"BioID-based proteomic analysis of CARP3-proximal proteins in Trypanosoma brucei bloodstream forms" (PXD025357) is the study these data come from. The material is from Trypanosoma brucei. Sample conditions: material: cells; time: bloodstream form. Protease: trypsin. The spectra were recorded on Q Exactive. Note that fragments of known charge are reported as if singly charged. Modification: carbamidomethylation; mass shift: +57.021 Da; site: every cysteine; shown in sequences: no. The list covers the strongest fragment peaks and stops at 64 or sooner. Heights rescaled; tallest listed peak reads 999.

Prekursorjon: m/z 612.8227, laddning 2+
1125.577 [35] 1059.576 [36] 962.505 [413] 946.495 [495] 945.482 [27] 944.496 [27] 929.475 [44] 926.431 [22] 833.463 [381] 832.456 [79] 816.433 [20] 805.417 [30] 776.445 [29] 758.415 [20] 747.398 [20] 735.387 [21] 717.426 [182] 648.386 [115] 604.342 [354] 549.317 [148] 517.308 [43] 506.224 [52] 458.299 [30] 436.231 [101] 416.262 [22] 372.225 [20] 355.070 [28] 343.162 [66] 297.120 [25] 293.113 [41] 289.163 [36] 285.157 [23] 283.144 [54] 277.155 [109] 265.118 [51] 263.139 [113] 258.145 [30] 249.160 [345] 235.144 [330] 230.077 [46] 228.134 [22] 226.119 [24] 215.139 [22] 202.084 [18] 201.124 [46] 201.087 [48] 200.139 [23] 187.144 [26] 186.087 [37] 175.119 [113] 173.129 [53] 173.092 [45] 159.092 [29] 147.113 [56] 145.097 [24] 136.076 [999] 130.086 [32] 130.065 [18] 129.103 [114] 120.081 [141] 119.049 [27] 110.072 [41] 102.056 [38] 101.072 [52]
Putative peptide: VYEGQVLFNR (near certain)
Theoretical neutral mass: 1223.6299 Da
Precursor mass error: +0.8 ppm
Intensity explained: 54%
Backbone bonds with an ion: 9 of 9
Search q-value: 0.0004
Protein match: Inosine-5'-monophosphate dehydrogenase (P50098)
Taxon: Trypanosoma brucei
Stretches of unproven order: none
Interpreted peaks:
1125.577 [35] [y9] 1059.576 [36] [?] 962.505 [413] [y8] 946.495 [495] [?] 945.482 [27] [y8-NH3] 944.496 [27] [y8-H2O] 929.475 [44] [?] 926.431 [22] [?] 833.463 [381] [y7] 832.456 [79] [?] 816.433 [20] [y7-NH3] 805.417 [30] [?] 776.445 [29] [y6] 758.415 [20] [?] 747.398 [20] [?] 735.387 [21] [?] 717.426 [182] [?] 648.386 [115] [y5] 604.342 [354] [?] 549.317 [148] [y4] 517.308 [43] [?] 506.224 [52] [?] 458.299 [30] [?] 436.231 [101] [y3] 416.262 [22] [?] 372.225 [20] [?] 355.070 [28] [?] 343.162 [66] [?] 297.120 [25] [?] 293.113 [41] [YE internal] 289.163 [36] [y2] 285.157 [23] [GQV internal] 283.144 [54] [?] 277.155 [109] [?] 265.118 [51] [YE-CO internal] 263.139 [113] [b2] 258.145 [30] [?] 249.160 [345] [?] 235.144 [330] [a2] 230.077 [46] [?] 228.134 [22] [QV internal] 226.119 [24] [?] 215.139 [22] [?] 202.084 [18] [?] 201.124 [46] [?] 201.087 [48] [?] 200.139 [23] [QV-CO internal] 187.144 [26] [?] 186.087 [37] [GQ internal] 175.119 [113] [y1] 173.129 [53] [?] 173.092 [45] [?] 159.092 [29] [?] 147.113 [56] [?] 145.097 [24] [?] 136.076 [999] [immonium Y] 130.086 [32] [?] 130.065 [18] [?] 129.103 [114] [?] 120.081 [141] [immonium F] 119.049 [27] [?] 110.072 [41] [?] 102.056 [38] [immonium E] 101.072 [52] [immonium Q]